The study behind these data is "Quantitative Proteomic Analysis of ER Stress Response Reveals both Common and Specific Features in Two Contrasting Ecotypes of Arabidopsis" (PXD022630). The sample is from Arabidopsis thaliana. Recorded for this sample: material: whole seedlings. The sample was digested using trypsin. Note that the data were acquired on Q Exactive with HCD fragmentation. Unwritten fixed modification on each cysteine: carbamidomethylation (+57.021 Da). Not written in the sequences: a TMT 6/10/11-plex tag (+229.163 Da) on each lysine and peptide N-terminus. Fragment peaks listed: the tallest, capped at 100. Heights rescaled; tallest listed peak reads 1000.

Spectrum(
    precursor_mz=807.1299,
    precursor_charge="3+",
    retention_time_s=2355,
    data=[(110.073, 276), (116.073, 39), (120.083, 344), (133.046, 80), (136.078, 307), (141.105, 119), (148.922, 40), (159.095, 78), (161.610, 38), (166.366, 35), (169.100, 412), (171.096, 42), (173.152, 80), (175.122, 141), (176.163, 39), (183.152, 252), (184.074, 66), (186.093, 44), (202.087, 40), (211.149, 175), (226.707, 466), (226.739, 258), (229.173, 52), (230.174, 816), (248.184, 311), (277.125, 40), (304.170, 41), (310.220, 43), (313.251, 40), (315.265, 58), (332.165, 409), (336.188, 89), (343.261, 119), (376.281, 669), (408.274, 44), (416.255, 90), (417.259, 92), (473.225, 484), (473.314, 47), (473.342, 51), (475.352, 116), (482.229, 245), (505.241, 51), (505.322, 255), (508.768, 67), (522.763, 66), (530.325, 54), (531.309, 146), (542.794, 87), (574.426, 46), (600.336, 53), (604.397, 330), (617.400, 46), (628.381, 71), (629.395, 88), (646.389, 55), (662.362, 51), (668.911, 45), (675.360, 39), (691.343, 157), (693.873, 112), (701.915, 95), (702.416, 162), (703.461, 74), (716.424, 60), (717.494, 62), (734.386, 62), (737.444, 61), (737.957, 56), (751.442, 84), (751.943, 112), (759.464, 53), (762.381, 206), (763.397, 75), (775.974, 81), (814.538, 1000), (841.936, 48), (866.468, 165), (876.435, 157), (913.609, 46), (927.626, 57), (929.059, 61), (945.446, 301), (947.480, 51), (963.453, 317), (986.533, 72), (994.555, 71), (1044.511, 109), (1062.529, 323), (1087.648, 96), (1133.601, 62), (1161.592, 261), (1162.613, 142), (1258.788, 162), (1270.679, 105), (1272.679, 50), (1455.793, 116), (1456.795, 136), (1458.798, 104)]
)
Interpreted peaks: 133.046 immonium C(cam), 136.078 immonium Y, 230.174 cleaved tag, 310.220 int. PIV, 332.165 int. PAY, 376.281 y1, 505.322 y2, 531.309 b3, 604.397 y3, 691.343 b4, 717.494 y4, 734.386 a5, 762.381 b5, 763.397 b5 iso1, 814.538 y5, 876.435 b6, 927.626 y6, 945.446 b7-H2O, 963.453 b7, 1044.511 b8-H2O, 1062.529 b8, 1133.601 a9, 1161.592 b9, 1162.613 b9 iso1, 1258.788 y9
Best match: ATECANSVVPAYIPIVEK (99%)
PTMs: only the fixed ones; Molecular formula: C103[13C]8H181N23[15N]2O32S; Backbone bonds with an ion: 13 of 17; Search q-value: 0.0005; Observed mass: 2418.368 Da; Specificity: one end was not made by the enzyme; Stretches of unproven order: A1-E3, P10-Y12